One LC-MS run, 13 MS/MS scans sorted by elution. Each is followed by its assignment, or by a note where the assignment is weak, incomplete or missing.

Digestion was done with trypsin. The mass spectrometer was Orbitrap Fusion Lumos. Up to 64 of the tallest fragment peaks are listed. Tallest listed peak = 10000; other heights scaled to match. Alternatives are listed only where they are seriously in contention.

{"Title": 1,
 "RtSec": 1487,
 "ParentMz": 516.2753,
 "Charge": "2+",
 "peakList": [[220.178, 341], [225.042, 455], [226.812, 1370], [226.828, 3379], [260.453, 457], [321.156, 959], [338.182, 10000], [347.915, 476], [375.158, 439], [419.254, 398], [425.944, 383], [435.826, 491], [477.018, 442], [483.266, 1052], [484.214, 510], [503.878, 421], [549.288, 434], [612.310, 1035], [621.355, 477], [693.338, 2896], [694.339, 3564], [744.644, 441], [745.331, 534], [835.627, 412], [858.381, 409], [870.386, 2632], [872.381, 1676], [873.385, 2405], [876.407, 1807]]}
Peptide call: (tmtpro)-DEPGPGR, 50%; or none of these, 50%
Neutral mass: 1030.536 Da
Matched peaks: y5+ = 483.266; b2+ = 549.288; y6+ = 612.310

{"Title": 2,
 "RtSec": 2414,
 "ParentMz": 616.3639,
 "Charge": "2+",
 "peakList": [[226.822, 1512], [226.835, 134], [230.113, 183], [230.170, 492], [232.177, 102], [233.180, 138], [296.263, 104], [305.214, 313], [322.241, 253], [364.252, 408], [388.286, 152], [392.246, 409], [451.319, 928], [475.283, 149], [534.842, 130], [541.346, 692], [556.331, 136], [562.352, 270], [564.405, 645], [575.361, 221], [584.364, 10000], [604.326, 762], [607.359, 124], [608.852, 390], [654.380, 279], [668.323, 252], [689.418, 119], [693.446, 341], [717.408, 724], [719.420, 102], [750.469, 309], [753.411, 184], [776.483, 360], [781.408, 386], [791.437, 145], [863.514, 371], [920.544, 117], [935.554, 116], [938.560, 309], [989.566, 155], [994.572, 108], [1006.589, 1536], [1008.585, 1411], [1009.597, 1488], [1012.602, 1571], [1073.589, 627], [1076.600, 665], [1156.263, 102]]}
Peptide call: (ac)-SNVPVELK(tmtpro), 35%; or none of these, 65%
Neutral mass: 1230.713 Da
Matched peaks: cleaved tag = 305.214; y1+ = 451.319; y2+ = 564.405; precursor-H2O++ = 607.359; b6+ = 668.323; y3+ = 693.446; a7+ = 753.411; b7+ = 781.408

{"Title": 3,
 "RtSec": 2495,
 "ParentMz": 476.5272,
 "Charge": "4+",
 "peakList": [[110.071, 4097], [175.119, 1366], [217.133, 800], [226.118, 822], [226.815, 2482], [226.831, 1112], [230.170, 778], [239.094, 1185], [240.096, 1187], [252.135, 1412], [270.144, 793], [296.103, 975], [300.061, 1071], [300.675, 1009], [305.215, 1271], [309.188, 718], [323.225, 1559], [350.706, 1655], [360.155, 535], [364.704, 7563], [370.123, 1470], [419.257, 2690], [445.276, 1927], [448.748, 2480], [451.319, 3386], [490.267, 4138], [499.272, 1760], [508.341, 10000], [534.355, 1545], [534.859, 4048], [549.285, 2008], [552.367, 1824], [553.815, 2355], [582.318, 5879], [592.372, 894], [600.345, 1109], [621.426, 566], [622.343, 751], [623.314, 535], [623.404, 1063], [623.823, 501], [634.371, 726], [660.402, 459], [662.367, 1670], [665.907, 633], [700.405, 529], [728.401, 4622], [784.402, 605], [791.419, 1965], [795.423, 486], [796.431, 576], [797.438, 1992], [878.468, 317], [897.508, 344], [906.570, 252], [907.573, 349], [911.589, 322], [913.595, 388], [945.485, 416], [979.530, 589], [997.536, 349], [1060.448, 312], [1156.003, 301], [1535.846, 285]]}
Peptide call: (tmtpro)-THGQPATPSTIGK(tmtpro), 99%
Elemental formula: C71[13C]14H141N19[15N]4O25 | Monoisotopic mass: 1902.0820 Da | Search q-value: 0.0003 | Neutral mass: 1902.080 Da | Residues whose order the peaks leave open: T1-G3, P5-A6, P8-T10
Matched peaks: imm H = 110.071; int. QP = 226.118; int. PAT-H2O = 252.135; int. PAT = 270.144; b3++ = 300.675; cleaved tag = 305.215; b4++ = 364.704; b6++ = 448.748; y1+ = 451.319; b7-H2O++ = 490.267; b7++ = 499.272; y2+ = 508.341; b3+ = 600.345; y3+ = 621.426; a4+ = 700.405; b4+ = 728.401; b7-H2O+ = 979.530; b7+ = 997.536

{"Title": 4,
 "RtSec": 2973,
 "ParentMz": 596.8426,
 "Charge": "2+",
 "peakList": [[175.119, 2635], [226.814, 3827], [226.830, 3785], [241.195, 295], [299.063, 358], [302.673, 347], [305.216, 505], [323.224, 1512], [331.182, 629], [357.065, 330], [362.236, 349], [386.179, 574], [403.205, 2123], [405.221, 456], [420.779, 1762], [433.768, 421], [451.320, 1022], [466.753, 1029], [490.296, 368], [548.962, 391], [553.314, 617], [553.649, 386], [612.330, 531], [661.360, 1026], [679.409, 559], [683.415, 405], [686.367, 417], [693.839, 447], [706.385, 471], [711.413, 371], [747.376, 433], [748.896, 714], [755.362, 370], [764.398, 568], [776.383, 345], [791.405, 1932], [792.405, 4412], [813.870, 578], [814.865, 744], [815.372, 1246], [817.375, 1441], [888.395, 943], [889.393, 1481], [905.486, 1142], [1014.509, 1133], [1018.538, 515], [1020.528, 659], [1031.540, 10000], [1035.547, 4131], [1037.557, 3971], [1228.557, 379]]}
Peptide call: (tmtpro)-GQNGMLLR, 85%; or none of these, 15%
Elemental formula: C44[13C]7H90N14[15N]2O14S | Monoisotopic mass: 1191.6719 Da | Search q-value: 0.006 | Neutral mass: 1191.671 Da | Residues whose order the peaks leave open: N3-G4
Matched peaks: y1+ = 175.119; cleaved tag = 305.216; b1+ = 362.236; b2+ = 490.296; b4+ = 661.360; y6-NH3+ = 686.367; b5+ = 792.405; b6+ = 905.486

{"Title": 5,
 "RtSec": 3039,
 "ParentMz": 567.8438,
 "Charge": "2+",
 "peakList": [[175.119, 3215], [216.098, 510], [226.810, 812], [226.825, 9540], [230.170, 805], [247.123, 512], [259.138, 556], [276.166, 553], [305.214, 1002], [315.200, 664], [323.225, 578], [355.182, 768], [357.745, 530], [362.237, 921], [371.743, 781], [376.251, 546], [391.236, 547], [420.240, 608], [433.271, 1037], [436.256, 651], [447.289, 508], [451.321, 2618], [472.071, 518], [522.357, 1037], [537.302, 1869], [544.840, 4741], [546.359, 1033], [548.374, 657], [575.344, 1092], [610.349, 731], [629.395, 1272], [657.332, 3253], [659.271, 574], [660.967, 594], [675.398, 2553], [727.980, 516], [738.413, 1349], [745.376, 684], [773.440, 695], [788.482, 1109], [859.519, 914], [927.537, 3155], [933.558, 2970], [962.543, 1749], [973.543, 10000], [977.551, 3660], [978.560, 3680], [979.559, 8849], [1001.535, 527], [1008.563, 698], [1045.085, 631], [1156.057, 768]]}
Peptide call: (tmtpro)-AADILATR, 80%; or none of these, 20%
Neutral mass: 1133.673 Da
Matched peaks: y1+ = 175.119; y2-NH3+ = 259.138; y2+ = 276.166; cleaved tag = 305.214; b1+ = 376.251; b2+ = 447.289; b4+ = 675.398; b5+ = 788.482; b6+ = 859.519

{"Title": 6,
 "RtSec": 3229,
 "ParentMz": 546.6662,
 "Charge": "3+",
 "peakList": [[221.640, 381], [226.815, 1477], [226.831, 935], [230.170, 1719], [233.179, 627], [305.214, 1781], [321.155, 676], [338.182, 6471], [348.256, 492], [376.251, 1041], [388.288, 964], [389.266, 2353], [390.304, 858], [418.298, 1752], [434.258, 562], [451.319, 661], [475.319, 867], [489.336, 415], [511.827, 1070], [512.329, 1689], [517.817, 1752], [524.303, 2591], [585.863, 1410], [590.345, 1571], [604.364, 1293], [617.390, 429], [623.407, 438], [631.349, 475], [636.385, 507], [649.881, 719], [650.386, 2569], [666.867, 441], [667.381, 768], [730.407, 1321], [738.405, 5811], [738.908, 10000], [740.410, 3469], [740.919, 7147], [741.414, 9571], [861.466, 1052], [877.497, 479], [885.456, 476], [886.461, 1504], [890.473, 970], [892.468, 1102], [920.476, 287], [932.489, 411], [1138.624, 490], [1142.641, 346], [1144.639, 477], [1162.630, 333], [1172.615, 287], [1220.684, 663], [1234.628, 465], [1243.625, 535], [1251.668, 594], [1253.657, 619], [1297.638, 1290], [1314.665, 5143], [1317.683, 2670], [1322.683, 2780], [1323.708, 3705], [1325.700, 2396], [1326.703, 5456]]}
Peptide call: (tmtpro)-LADAADAVK(tmtpro)R, 35%; or none of these, 65%
Neutral mass: 1636.977 Da
Matched peaks: cleaved tag = 305.214; y4++ = 389.266; a1+ = 390.304; b1+ = 418.298; b2+ = 489.336; y7++ = 517.817; b3+ = 604.364; b6+ = 861.466; b7+ = 932.489; y9+ = 1220.684

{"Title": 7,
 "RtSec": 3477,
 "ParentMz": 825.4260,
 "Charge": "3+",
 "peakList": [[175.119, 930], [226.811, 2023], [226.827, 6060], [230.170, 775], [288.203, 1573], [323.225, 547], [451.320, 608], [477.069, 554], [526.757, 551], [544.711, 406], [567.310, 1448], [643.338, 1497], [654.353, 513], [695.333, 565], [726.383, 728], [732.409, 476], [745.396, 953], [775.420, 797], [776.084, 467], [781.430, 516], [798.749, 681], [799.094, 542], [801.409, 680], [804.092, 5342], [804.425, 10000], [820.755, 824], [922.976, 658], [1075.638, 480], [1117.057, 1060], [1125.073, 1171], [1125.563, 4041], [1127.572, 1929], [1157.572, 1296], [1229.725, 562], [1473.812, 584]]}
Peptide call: (tmtpro)-FDFSHNEAM(ox)K(tmtpro)PEEIR, 90%
Elemental formula: C97[13C]14H170N24[15N]4O33S | Monoisotopic mass: 2473.2557 Da | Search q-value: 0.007 | Neutral mass: 2473.256 Da | Residues whose order the peaks leave open: F1-D2, F3-S4, H5-N6, E7-M9, P11-E13
Matched peaks: y1+ = 175.119; y2+ = 288.203; b6++ = 526.757; b2+ = 567.310; y5+ = 643.338; b4+ = 801.409; precursor-CH4SO+++ = 804.092; precursor-CH4SO+++ isotope = 804.425; y6+ = 1075.638

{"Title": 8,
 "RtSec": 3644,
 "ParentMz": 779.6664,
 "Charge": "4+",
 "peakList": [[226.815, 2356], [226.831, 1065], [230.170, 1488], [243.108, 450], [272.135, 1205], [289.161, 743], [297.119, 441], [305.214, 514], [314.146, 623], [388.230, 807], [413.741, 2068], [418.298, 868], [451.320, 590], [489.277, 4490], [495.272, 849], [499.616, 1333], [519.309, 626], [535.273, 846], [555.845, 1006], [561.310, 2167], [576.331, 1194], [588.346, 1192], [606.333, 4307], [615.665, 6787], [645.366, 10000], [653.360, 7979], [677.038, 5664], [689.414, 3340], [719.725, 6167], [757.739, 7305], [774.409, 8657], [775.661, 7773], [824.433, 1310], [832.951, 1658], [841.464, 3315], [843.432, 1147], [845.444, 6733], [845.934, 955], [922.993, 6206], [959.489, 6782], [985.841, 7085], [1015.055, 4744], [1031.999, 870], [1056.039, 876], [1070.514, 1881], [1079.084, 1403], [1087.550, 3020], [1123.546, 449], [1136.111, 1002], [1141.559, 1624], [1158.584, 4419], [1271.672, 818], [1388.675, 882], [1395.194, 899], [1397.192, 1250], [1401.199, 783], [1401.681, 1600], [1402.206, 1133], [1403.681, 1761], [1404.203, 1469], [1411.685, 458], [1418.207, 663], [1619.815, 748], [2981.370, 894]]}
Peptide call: (tmtpro)-LMK(tmtpro)EDRDANYIAQNAEGVTVNR, 99%
Elemental formula: C120[13C]14H221N35[15N]4O43S | Monoisotopic mass: 3114.6377 Da | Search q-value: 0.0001 | Neutral mass: 3114.636 Da | Residues whose order the peaks leave open: M2-E4, D5-D7, A8-N9, N21-R22
Matched peaks: int. QN = 243.108; y2-NH3+ = 272.135; y2+ = 289.161; cleaved tag = 305.214; int. AQN = 314.146; y3+ = 388.230; b1+ = 418.298; y4+ = 489.277; b7+++ = 499.616; y10-H2O++ = 535.273; b4++ = 555.845; b9+++ = 561.310; y5+ = 588.346; b10+++ = 615.665; y6+ = 645.366; b11+++ = 653.360; b12+++ = 677.038; b13+++ = 719.725; b14+++ = 757.739; y7+ = 774.409; b16+++ = 824.433; b9-NH3++ = 832.951; b9++ = 841.464; b17+++ = 843.432; y8+ = 845.444; b10++ = 922.993; y9+ = 959.489; b12++ = 1015.055; y10-NH3+ = 1070.514; b13++ = 1079.084; y10+ = 1087.550; b14++ = 1136.111; y11-NH3+ = 1141.559; y11+ = 1158.584; y12+ = 1271.672; y15+ = 1619.815

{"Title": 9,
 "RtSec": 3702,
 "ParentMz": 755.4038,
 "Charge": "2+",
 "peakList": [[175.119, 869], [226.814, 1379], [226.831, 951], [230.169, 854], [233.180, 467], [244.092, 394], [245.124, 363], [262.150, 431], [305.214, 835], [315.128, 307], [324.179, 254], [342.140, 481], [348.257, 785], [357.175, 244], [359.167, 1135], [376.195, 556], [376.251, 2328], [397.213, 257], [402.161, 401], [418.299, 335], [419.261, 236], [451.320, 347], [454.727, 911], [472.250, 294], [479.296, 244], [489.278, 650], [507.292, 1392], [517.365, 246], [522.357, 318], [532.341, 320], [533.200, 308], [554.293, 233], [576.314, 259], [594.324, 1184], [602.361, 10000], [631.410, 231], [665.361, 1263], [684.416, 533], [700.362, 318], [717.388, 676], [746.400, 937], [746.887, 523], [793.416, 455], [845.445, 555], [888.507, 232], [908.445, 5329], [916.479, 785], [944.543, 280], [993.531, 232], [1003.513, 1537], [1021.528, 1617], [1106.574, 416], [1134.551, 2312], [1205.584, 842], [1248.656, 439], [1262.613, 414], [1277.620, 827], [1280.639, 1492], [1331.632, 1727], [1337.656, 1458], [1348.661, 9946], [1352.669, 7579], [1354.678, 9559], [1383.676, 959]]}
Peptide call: (tmtpro)-AMSAQDLLNSR, 99%
Elemental formula: C56[13C]7H109N17[15N]2O21S | Monoisotopic mass: 1508.7942 Da | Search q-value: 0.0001 | Neutral mass: 1508.793 Da | Residues whose order the peaks leave open: none
Matched peaks: y1+ = 175.119; int. QD = 244.092; y2-NH3+ = 245.124; y2+ = 262.150; cleaved tag = 305.214; int. AQD = 315.128; a1+ = 348.257; int. QDL = 357.175; y3-NH3+ = 359.167; y3+ = 376.195; b1+ = 376.251; int. SAQD = 402.161; y4-NH3+ = 472.250; a2+ = 479.296; y4+ = 489.278; b2+ = 507.292; b3-H2O+ = 576.314; b3+ = 594.324; y5+ = 602.361; b4+ = 665.361; y6-NH3+ = 700.362; y6+ = 717.388; precursor-H2O++ = 746.400; precursor-NH3++ = 746.887; b5+ = 793.416; y7+ = 845.445; b6+ = 908.445; y8+ = 916.479; a7+ = 993.531; y9+ = 1003.513; b7+ = 1021.528; y10+ = 1134.551; b9+ = 1248.656

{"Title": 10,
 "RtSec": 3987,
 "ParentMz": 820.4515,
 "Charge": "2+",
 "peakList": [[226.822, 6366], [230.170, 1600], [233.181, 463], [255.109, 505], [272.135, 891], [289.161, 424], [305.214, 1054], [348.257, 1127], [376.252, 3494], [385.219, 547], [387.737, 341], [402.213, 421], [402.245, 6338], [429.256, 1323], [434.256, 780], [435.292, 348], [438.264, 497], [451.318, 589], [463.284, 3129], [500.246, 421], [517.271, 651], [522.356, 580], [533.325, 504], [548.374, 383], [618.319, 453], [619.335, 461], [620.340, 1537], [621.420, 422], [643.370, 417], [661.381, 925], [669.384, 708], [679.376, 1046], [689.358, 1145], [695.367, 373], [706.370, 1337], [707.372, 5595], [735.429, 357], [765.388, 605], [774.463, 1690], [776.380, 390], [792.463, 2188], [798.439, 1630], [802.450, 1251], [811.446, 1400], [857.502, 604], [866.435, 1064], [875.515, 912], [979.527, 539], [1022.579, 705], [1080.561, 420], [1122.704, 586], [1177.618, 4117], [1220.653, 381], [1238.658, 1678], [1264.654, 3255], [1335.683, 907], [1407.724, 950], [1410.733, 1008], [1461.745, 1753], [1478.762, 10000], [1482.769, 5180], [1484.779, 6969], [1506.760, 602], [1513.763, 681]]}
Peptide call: (tmtpro)-ASPTLTFTDINR, 99%
Elemental formula: C66[13C]7H119N17[15N]2O23 | Monoisotopic mass: 1638.8902 Da | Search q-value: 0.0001 | Neutral mass: 1638.888 Da | Residues whose order the peaks leave open: N11-R12
Matched peaks: y2-NH3+ = 272.135; y2+ = 289.161; cleaved tag = 305.214; a1+ = 348.257; b1+ = 376.252; y3-NH3+ = 385.219; y3+ = 402.245; a2+ = 435.292; b2+ = 463.284; y4-NH3+ = 500.246; y4+ = 517.271; y5+ = 618.319; b4-H2O+ = 643.370; b4+ = 661.381; y6+ = 765.388; b5+ = 774.463; precursor-H2O++ = 811.446; b6-H2O+ = 857.502; y7+ = 866.435; b6+ = 875.515; y8+ = 979.527; b7+ = 1022.579; y9+ = 1080.561; y10+ = 1177.618; b9-H2O+ = 1220.653; b9+ = 1238.658; y11+ = 1264.654

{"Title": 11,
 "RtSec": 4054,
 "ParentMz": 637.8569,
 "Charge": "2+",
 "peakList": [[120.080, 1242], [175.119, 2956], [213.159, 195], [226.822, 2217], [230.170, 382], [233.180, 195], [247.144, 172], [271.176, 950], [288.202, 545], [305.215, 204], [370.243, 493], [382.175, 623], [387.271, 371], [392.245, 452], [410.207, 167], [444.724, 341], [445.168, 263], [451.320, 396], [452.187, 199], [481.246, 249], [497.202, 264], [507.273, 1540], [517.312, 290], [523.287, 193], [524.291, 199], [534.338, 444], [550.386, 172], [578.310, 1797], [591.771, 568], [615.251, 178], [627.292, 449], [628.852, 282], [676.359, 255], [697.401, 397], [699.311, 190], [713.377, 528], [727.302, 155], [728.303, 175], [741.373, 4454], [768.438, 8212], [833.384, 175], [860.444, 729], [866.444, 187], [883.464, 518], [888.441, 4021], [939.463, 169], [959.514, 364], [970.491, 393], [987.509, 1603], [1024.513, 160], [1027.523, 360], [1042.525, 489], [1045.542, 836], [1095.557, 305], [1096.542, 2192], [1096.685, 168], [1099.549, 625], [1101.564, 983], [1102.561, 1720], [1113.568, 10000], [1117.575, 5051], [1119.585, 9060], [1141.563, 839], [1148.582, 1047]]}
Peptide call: (tmtpro)-SDAYFVLR, 99%
Elemental formula: C53[13C]7H92N12[15N]2O16 | Monoisotopic mass: 1273.6991 Da | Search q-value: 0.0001 | Neutral mass: 1273.699 Da | Residues whose order the peaks leave open: none
Matched peaks: imm F = 120.080; y1+ = 175.119; int. VL = 213.159; int. FV = 247.144; y2-NH3+ = 271.176; y2+ = 288.202; cleaved tag = 305.215; y3-NH3+ = 370.243; int. AYF = 382.175; y3+ = 387.271; b1+ = 392.245; int. YFV = 410.207; int. AYFV = 481.246; int. DAYF = 497.202; b2+ = 507.273; y4-NH3+ = 517.312; int. YFVL = 523.287; y4+ = 534.338; b3+ = 578.310; precursor-H2O++ = 628.852; y5+ = 697.401; a4+ = 713.377; b4+ = 741.373; y6+ = 768.438; a5+ = 860.444; y7-NH3+ = 866.444; y7+ = 883.464; b5+ = 888.441; a6+ = 959.514; b6+ = 987.509

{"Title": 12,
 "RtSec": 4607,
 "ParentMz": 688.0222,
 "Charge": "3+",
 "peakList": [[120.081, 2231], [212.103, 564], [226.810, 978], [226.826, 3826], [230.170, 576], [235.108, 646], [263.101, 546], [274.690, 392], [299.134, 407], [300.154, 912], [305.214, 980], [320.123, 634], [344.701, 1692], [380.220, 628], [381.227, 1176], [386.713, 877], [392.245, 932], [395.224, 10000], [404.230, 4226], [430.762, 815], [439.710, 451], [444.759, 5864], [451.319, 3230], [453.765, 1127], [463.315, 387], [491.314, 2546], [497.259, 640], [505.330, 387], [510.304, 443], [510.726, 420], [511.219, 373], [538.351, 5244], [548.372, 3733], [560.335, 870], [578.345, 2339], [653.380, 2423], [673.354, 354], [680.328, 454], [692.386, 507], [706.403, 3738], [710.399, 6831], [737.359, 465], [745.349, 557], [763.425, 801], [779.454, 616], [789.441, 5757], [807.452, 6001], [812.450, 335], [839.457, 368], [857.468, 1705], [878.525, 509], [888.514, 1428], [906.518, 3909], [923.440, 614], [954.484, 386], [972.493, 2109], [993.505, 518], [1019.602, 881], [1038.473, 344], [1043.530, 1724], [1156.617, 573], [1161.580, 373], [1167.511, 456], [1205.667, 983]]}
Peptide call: (tmtpro)-M(ox)NNGWDEFSIPK(tmtpro), 90%
Elemental formula: C80[13C]14H142N18[15N]4O27S | Monoisotopic mass: 2061.0487 Da | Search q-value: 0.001 | Neutral mass: 2061.045 Da | Residues whose order the peaks leave open: M1-N3, F8-I10
Matched peaks: imm F = 120.081; y2++ = 274.690; cleaved tag = 305.214; y1+ = 451.319; y2+ = 548.372; b3+ = 680.328; b4+ = 737.359; y5-NH3+ = 878.525; b5+ = 923.440; b6+ = 1038.473; b7+ = 1167.511

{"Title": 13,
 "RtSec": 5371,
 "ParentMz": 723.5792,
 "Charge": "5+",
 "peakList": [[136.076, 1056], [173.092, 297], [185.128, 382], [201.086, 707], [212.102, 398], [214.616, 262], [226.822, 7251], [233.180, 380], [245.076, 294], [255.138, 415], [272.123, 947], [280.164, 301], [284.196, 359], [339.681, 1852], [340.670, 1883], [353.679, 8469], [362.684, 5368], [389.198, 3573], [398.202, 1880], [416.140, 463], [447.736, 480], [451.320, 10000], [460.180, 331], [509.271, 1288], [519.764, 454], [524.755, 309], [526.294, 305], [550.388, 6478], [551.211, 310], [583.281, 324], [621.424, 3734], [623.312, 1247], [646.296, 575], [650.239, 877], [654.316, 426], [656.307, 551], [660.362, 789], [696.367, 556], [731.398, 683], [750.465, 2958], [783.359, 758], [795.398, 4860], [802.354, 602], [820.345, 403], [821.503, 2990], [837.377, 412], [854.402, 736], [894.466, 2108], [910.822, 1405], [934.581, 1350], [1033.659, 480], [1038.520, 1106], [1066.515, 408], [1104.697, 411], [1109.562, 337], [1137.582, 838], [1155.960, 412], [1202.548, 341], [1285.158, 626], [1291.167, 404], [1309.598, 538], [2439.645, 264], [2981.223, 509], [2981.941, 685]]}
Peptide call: (tmtpro)-GM(ox)NTAVGDEGGYAPNLGSNAEALAVIAEAVK(tmtpro), 90%
Elemental formula: C143[13C]14H255N37[15N]4O53S | Monoisotopic mass: 3612.8591 Da | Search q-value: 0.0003 | Neutral mass: 3612.860 Da | Residues whose order the peaks leave open: G1-M2, T4-A5, G7-D8, E9-G11, Y12-L23
Matched peaks: imm Y = 136.076; int. TA = 173.092; int. AL = 185.128; int. AE = 201.086; int. PN = 212.102; int. DE = 245.076; int. VGD = 272.123; int. LAV = 284.196; y1+ = 451.320; b2+ = 509.271; y2+ = 550.388; int. PNLGSN = 583.281; y3+ = 621.424; b3+ = 623.312; b4-CH4SO+ = 660.362; b5-CH4SO+ = 731.398; y4+ = 750.465; b5+ = 795.398; y5+ = 821.503; b6+ = 894.466; y6+ = 934.581; y7+ = 1033.659; a8+ = 1038.520; b8+ = 1066.515; y8+ = 1104.697; b11+ = 1309.598